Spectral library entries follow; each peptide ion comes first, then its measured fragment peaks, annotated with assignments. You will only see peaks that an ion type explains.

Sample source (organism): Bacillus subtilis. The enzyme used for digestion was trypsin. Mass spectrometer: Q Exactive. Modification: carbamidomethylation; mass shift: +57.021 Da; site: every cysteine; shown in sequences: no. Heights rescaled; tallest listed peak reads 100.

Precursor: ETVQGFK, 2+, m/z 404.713
101.072 24 imm. Q
102.055 22 a1
120.081 31 imm. F
129.102 78 y1-H2O
130.086 46 y1-NH3
147.113 85 y1
173.128 13 internal TV-CO
183.113 4 internal TV-H2O
201.123 10 internal TV
213.087 20 b2-H2O
228.132 15 internal VQ
281.155 4 y5-NH3++
294.179 15 y2
312.155 10 b3-H2O
329.180 9 internal TVQ
333.153 8 internal QGF
351.199 100 y3
462.237 82 y4-NH3
479.258 43 y4
561.304 7 y5-NH3
679.372 4 y6
Confidence in the match: firm